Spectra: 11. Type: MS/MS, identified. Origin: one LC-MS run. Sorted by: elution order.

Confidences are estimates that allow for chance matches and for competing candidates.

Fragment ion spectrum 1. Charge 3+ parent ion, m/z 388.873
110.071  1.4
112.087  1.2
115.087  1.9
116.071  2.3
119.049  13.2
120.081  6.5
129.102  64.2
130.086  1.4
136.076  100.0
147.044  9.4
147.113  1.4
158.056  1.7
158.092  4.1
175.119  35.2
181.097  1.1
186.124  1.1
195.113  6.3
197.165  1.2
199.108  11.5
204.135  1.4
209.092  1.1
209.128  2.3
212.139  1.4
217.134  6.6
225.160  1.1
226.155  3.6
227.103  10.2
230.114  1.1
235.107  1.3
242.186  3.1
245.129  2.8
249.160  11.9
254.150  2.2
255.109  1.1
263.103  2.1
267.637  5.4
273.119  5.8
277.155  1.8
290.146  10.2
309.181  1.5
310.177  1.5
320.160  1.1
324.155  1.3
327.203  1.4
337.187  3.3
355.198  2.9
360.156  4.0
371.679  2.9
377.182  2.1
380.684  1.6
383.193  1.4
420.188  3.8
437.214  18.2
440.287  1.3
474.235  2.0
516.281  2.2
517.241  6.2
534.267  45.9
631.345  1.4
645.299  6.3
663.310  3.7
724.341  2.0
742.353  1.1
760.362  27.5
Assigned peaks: 175.119 -> y1, 290.146 -> y2, 437.214 -> y3, 534.267 -> y4, 267.637 -> y4(2+), 663.310 -> y5, 760.362 -> y6, 380.684 -> y6(2+), 277.155 -> b2, 631.345 -> b5, 158.092 -> y1-17, 273.119 -> y2-17, 420.188 -> y3-17, 517.241 -> y4-17, 645.299 -> y5-18, 742.353 -> y6-18, 371.679 -> y6-18(2+), 249.160 -> a2, 199.108 -> internal PE-28, 209.092 -> internal PE-18, 217.134 -> internal PF-28, 226.155 -> internal KP, 227.103 -> internal PE, 235.107 -> internal FD-28, 242.186 -> internal LK, 245.129 -> internal PF, 263.103 -> internal FD, 324.155 -> internal PEP, 337.187 -> internal KPE-18, 355.198 -> internal KPE, 360.156 -> internal PFD, 112.087 -> R-17 immonium, 120.081 -> F immonium, 136.076 -> Y immonium
Interpretation: YLKPEPFDR 0.99
Mods: none
Theoretical neutral mass: 1163.5975 Da
Organism: Beta vulgaris
Order not fixed by the main ion series: Y1-L2

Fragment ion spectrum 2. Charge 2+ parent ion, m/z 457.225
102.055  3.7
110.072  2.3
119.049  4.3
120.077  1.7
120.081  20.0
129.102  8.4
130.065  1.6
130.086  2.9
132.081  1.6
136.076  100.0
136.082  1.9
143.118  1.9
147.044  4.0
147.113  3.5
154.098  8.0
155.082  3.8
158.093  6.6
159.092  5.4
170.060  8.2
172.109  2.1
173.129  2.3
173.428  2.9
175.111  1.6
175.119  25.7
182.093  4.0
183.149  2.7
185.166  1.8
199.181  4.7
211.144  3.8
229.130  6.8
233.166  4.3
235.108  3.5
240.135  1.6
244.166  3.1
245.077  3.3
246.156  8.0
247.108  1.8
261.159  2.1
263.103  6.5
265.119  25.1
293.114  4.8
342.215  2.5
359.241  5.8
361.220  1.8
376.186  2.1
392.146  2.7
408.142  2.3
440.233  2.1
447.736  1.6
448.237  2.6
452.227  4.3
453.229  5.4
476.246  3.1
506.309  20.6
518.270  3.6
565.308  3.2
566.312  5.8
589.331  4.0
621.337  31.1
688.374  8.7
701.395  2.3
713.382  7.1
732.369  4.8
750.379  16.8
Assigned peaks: 175.119 -> y1, 246.156 -> y2, 359.241 -> y3, 506.309 -> y4, 621.337 -> y5, 750.379 -> y6, 293.114 -> b2, 408.142 -> b3, 158.093 -> y1-17, 229.130 -> y2-17, 342.215 -> y3-17, 732.369 -> y6-18, 265.119 -> a2, 233.166 -> internal FI-28, 235.108 -> internal DF-28, 245.077 -> internal ED, 261.159 -> internal FI, 263.103 -> internal DF, 376.186 -> internal DFI, 392.146 -> internal EDF, 102.055 -> E immonium, 120.081 -> F immonium, 136.076 -> Y immonium
Interpretation: YEDFIAR 0.99
Mods: none
Theoretical neutral mass: 912.4341 Da
Organism: Beta vulgaris
Order not fixed by the main ion series: none

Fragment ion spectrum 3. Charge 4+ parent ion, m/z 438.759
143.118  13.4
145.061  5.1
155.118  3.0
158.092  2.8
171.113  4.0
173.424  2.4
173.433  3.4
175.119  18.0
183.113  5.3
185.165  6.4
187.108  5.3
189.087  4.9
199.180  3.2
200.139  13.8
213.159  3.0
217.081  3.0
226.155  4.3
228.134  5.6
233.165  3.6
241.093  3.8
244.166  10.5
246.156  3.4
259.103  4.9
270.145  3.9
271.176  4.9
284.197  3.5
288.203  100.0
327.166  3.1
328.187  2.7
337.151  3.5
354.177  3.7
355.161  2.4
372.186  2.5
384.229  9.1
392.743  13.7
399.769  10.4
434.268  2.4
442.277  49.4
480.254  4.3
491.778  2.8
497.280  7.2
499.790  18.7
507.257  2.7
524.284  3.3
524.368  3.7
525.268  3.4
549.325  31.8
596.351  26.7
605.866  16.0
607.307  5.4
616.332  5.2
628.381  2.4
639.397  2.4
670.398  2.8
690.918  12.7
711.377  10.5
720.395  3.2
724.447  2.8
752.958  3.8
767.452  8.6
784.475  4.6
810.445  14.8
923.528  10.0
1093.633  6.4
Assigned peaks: 175.119 -> y1, 288.203 -> y2, 784.475 -> y6, 392.743 -> y6(2+), 442.277 -> y7(2+), 499.790 -> y8(2+), 549.325 -> y9(2+), 605.866 -> y10(2+), 690.918 -> y12(2+), 145.061 -> b2, 259.103 -> b3, 372.186 -> b4, 158.092 -> y1-17, 271.176 -> y2-17, 670.398 -> y5-17, 767.452 -> y6-17, 384.229 -> y6-17(2+), 241.093 -> b3-18, 354.177 -> b4-18, 355.161 -> b4-17, 524.284 -> b6-18, 525.268 -> b6-17, 143.118 -> internal IG-28, 171.113 -> internal IG, 185.165 -> internal IV-28, 200.139 -> internal NI-28, 213.159 -> internal IV, 226.155 -> internal PK, 228.134 -> internal NI, 284.197 -> internal IGL, 328.187 -> internal IVD, 497.280 -> internal PKRD
Interpretation: GSNIGLIVDVPKRDLR 0.99
Mods: none
Theoretical neutral mass: 1751.0054 Da
Organism: Beta vulgaris
Order not fixed by the main ion series: G1-S2, G5-L6, P11-D14

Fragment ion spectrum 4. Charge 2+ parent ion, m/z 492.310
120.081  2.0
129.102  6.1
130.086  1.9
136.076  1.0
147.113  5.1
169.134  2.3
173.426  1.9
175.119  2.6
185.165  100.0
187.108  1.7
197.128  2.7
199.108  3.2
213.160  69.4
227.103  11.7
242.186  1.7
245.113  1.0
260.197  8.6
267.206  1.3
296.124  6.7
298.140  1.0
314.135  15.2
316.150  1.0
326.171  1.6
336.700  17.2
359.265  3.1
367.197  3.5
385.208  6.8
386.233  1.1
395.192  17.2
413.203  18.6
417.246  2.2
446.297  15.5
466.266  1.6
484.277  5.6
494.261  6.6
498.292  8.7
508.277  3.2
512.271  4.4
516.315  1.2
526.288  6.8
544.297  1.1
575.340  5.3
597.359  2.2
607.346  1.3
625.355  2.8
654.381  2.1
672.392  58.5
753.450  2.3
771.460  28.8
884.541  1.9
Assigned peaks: 147.113 -> y1, 260.197 -> y2, 359.265 -> y3, 446.297 -> y4, 575.340 -> y5, 672.392 -> y6, 336.700 -> y6(2+), 771.460 -> y7, 386.233 -> y7(2+), 884.541 -> y8, 213.160 -> b2, 625.355 -> b6, 129.102 -> y1-18, 130.086 -> y1-17, 242.186 -> y2-18, 654.381 -> y6-18, 753.450 -> y7-18, 607.346 -> b6-18, 185.165 -> a2, 597.359 -> a6, 169.134 -> internal VP-28, 187.108 -> internal SV, 197.128 -> internal VP, 199.108 -> internal PE-28, 227.103 -> internal PE, 296.124 -> internal PES-18, 298.140 -> internal ESV-18, 314.135 -> internal PES, 316.150 -> internal ESV, 326.171 -> internal VPE, 413.203 -> internal VPES, 526.288 -> internal PESVL
Interpretation: VIVPESVLK 0.99
Mods: none
Theoretical neutral mass: 982.6063 Da
Organism: Beta vulgaris
Order not fixed by the main ion series: none

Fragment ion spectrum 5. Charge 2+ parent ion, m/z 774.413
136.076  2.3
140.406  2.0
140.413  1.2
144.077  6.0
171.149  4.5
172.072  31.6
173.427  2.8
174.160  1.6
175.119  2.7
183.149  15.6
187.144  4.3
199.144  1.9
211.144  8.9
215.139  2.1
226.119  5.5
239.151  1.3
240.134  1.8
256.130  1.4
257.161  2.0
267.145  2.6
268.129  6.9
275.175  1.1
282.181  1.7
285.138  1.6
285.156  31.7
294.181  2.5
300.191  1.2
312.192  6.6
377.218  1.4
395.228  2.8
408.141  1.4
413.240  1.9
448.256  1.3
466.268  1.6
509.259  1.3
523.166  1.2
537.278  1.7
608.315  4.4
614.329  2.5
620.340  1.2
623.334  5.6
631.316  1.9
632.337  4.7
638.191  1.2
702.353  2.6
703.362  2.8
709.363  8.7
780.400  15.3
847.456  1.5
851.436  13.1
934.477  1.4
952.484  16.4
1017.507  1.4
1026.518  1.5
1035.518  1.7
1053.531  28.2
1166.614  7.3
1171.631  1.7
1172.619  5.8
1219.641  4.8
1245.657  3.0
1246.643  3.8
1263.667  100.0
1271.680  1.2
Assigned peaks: 175.119 -> y1, 537.278 -> y4, 608.315 -> y5, 709.363 -> y6, 780.400 -> y7, 851.436 -> y8, 952.484 -> y9, 1053.531 -> y10, 1166.614 -> y11, 1263.667 -> y12, 632.337 -> y12(2+), 172.072 -> b2, 285.156 -> b3, 934.477 -> y9-18, 1035.518 -> y10-18, 1245.657 -> y12-18, 1246.643 -> y12-17, 623.334 -> y12-18(2+), 267.145 -> b3-18, 268.129 -> b3-17, 144.077 -> a2, 257.161 -> a3, 183.149 -> internal IP-28, 187.144 -> internal LT-28, 211.144 -> internal IP, 215.139 -> internal LT, 294.181 -> internal PLT-18, 312.192 -> internal PLT, 413.240 -> internal PLTT
Interpretation: NGIPLTTAATANFTR 0.99
Mods: none
Theoretical neutral mass: 1546.8104 Da
Organism: Beta vulgaris
Order not fixed by the main ion series: N1-G2, N12-T14

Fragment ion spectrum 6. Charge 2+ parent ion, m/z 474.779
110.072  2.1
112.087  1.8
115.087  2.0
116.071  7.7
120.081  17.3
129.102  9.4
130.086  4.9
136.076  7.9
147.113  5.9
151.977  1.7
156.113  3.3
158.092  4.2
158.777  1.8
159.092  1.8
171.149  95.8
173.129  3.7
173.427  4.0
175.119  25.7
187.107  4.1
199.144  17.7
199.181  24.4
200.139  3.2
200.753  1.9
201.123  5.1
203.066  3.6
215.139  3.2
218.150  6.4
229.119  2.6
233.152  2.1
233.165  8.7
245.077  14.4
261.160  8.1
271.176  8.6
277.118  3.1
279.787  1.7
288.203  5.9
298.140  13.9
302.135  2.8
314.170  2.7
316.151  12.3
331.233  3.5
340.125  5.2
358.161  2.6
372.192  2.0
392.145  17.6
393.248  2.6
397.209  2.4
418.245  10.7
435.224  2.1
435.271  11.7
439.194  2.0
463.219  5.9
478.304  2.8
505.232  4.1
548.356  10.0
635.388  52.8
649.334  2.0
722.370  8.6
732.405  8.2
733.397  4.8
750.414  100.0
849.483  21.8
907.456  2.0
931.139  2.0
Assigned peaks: 175.119 -> y1, 288.203 -> y2, 435.271 -> y3, 548.356 -> y4, 635.388 -> y5, 750.414 -> y6, 849.483 -> y7, 199.144 -> b2, 314.170 -> b3, 158.092 -> y1-17, 271.176 -> y2-17, 418.245 -> y3-17, 732.405 -> y6-18, 171.149 -> a2, 173.129 -> internal SL-28, 201.123 -> internal SL, 203.066 -> internal DS, 233.165 -> internal LF-28, 261.160 -> internal LF, 298.140 -> internal DSL-18, 302.135 -> internal VDS, 316.151 -> internal DSL, 463.219 -> internal DSLF, 112.087 -> R-17 immonium, 120.081 -> F immonium
Interpretation: VVDSLFIR 0.99
Mods: none
Theoretical neutral mass: 947.5440 Da
Organism: Beta vulgaris
Order not fixed by the main ion series: none

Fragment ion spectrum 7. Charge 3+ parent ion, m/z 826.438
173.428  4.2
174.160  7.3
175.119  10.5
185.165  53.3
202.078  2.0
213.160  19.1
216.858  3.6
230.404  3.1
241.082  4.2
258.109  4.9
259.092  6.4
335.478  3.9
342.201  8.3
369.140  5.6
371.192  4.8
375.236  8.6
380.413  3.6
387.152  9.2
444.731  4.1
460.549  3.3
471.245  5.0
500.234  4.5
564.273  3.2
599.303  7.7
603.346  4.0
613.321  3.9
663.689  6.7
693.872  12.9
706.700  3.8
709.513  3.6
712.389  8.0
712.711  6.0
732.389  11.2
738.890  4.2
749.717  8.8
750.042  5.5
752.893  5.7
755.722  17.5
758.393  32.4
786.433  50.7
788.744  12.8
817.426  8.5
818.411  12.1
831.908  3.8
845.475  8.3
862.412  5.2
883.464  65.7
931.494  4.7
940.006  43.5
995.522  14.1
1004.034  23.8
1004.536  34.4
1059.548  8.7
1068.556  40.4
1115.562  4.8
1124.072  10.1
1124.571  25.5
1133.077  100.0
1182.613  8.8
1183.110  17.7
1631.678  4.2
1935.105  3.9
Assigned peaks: 175.119 -> y1, 375.236 -> y3, 603.346 -> y5, 732.389 -> y6, 845.475 -> y7, 693.872 -> y11(2+), 758.393 -> y12(2+), 883.464 -> y14(2+), 940.006 -> y15(2+), 1004.034 -> y16(2+), 1068.556 -> y17(2+), 712.711 -> y17(3+), 1133.077 -> y18(2+), 755.722 -> y18(3+), 1182.613 -> y19(2+), 788.744 -> y19(3+), 213.160 -> b2, 342.201 -> b3, 471.245 -> b4, 599.303 -> b5, 712.389 -> b6, 752.893 -> b12(2+), 818.411 -> y13-17(2+), 931.494 -> y15-17(2+), 995.522 -> y16-17(2+), 1059.548 -> y17-18(2+), 1124.072 -> y18-18(2+), 1124.571 -> y18-17(2+), 185.165 -> a2, 241.082 -> internal EE-18, 258.109 -> internal EQ, 259.092 -> internal EE, 369.140 -> internal EEQ-18, 371.192 -> internal EQL, 387.152 -> internal EEQ, 500.234 -> internal EEQL, 1004.536 -> y16(2+) isotope, 1183.110 -> y19(2+) isotope
Interpretation: LVEEQLLHEREQQLEVELSR 0.99
Mods: none
Theoretical neutral mass: 2476.2922 Da
Organism: Beta vulgaris
Order not fixed by the main ion series: L7-H8, R10-Q12, V16-E17, L18-S19

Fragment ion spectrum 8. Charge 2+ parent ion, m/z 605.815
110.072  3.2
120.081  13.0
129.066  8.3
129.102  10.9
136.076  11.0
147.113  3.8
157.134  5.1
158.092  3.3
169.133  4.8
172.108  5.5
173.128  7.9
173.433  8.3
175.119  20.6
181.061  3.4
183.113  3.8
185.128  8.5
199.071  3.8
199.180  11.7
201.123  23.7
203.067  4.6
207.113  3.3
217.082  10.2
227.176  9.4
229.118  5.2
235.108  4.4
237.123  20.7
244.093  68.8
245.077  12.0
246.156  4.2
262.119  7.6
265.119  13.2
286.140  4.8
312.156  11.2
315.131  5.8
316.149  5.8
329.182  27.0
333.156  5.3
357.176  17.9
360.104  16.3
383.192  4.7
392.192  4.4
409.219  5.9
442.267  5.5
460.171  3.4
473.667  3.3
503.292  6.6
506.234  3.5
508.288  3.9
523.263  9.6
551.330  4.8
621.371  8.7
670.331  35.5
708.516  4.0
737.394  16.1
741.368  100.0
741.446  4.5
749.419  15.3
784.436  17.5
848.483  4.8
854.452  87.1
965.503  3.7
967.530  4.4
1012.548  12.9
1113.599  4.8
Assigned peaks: 175.119 -> y1, 246.156 -> y2, 409.219 -> y3, 523.263 -> y4, 670.331 -> y5, 741.368 -> y6, 854.452 -> y7, 967.530 -> y8, 129.066 -> b2, 244.093 -> b3, 357.176 -> b4, 158.092 -> y1-17, 392.192 -> y3-17, 506.234 -> y4-17, 329.182 -> a4, 157.134 -> internal LA-28, 185.128 -> internal LA, 199.180 -> internal IL-28, 201.123 -> internal DI-28, 207.113 -> internal YA-28, 227.176 -> internal IL, 229.118 -> internal DI, 235.108 -> internal YA, 262.119 -> internal FN, 286.140 -> internal GDI, 333.156 -> internal AFN, 120.081 -> F immonium, 136.076 -> Y immonium
Interpretation: AGDILAFNYAR 0.99
Mods: none
Theoretical neutral mass: 1209.6142 Da
Organism: Beta vulgaris
Order not fixed by the main ion series: A1-G2

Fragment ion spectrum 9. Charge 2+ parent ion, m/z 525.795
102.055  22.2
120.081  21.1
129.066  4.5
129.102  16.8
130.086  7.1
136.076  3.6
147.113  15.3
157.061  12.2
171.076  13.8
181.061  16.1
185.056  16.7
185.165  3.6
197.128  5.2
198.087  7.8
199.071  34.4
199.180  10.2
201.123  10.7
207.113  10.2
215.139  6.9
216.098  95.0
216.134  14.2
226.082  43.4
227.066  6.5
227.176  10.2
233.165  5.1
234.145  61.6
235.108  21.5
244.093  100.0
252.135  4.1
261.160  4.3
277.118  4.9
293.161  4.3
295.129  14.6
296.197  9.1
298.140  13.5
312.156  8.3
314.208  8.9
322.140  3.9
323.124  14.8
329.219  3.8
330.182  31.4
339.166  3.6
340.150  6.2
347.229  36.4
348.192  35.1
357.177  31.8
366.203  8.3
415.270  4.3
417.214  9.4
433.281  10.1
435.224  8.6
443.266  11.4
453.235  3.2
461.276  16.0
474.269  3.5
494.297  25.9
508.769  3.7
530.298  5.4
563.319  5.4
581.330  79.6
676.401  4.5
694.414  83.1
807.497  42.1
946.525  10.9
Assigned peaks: 147.113 -> y1, 234.145 -> y2, 347.229 -> y3, 494.297 -> y4, 581.330 -> y5, 694.414 -> y6, 807.497 -> y7, 244.093 -> b2, 357.177 -> b3, 129.102 -> y1-18, 130.086 -> y1-17, 216.134 -> y2-18, 329.219 -> y3-18, 563.319 -> y5-18, 676.401 -> y6-18, 226.082 -> b2-18, 227.066 -> b2-17, 339.166 -> b3-18, 340.150 -> b3-17, 453.235 -> b4-17, 216.098 -> a2, 199.180 -> internal II-28, 201.123 -> internal IS, 207.113 -> internal SF-28, 227.176 -> internal II, 233.165 -> internal FL-28, 235.108 -> internal SF, 261.160 -> internal FL, 296.197 -> internal IIS-18, 314.208 -> internal IIS, 330.182 -> internal ISF-18, 348.192 -> internal ISF, 435.224 -> internal SFLS, 461.276 -> internal IISF, 102.055 -> E immonium, 120.081 -> F immonium
Interpretation: NEIISFLSK 0.99
Mods: none
Theoretical neutral mass: 1049.5757 Da
Organism: Beta vulgaris
Order not fixed by the main ion series: N1-E2

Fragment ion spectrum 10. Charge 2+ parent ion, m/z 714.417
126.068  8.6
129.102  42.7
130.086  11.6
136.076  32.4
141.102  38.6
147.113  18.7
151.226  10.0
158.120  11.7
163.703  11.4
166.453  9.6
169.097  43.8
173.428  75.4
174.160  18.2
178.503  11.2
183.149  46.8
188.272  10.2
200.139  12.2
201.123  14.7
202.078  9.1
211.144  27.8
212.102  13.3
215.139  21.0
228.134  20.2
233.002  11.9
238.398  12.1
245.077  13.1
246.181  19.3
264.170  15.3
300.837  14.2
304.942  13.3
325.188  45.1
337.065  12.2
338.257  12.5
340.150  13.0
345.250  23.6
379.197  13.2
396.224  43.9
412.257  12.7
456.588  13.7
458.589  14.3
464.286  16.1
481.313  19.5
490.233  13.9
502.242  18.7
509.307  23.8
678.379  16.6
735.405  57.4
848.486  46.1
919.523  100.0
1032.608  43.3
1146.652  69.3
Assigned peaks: 147.113 -> y1, 246.181 -> y2, 345.250 -> y3, 678.379 -> y6, 735.405 -> y7, 848.486 -> y8, 919.523 -> y9, 1032.608 -> y10, 1146.652 -> y11, 169.097 -> b2, 396.224 -> b4, 509.307 -> b5, 129.102 -> y1-18, 130.086 -> y1-17, 264.170 -> b3-18, 379.197 -> b4-17, 141.102 -> a2, 481.313 -> a5, 183.149 -> internal PI-28, 200.139 -> internal IN-28, 211.144 -> internal PI, 228.134 -> internal IN, 325.188 -> internal PIN, 412.257 -> internal INLA
Interpretation: APINLALGGFEVVK 0.99
Mods: none
Theoretical neutral mass: 1426.8184 Da
Organism: Beta vulgaris
Order not fixed by the main ion series: A1-P2, G9-E11

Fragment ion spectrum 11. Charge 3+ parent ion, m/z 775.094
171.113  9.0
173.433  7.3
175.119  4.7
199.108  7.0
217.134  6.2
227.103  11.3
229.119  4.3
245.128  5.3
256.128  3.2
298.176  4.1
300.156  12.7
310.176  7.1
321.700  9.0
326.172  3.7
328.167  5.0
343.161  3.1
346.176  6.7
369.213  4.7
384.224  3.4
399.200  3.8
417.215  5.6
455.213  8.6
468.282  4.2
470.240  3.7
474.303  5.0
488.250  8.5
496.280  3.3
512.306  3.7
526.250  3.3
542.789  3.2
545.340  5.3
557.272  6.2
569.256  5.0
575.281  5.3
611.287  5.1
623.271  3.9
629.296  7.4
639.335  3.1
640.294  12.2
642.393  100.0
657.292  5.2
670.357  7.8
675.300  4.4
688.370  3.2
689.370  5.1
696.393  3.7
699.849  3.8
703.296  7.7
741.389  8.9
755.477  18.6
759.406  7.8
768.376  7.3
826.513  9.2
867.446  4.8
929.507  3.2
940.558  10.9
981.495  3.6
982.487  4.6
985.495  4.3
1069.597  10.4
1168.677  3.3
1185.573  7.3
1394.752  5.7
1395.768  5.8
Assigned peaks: 175.119 -> y1, 474.303 -> y4, 545.340 -> y5, 642.393 -> y6, 321.700 -> y6(2+), 755.477 -> y7, 826.513 -> y8, 940.558 -> y9, 1069.597 -> y10, 1168.677 -> y11, 1394.752 -> y13, 171.113 -> b2, 929.507 -> b10, 689.370 -> y13-17(2+), 199.108 -> internal PE-28, 217.134 -> internal PF-28, 227.103 -> internal PE, 229.119 -> internal EV, 245.128 -> internal PF, 256.128 -> internal PAS, 326.172 -> internal PEV, 328.167 -> internal PFT-18, 343.161 -> internal VEN, 346.176 -> internal PFT, 369.213 -> internal SIAP, 417.215 -> internal PFTA, 455.213 -> internal PEVE, 468.282 -> internal PASLV, 488.250 -> internal PFTAA, 569.256 -> internal PEVEN, 575.281 -> internal PFTAAS, 640.294 -> internal PEVENA
Interpretation: AVPFTAASIAPEVENAIPASLVR 0.99
Mods: none
Theoretical neutral mass: 2322.2583 Da
Organism: Beta vulgaris
Order not fixed by the main ion series: A1-V2, P3-A10, P11-E12, S20-V22

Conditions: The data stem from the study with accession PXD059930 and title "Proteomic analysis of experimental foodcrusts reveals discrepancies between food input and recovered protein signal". Enzyme: trypsin. Setup: Orbitrap Fusion, HCD.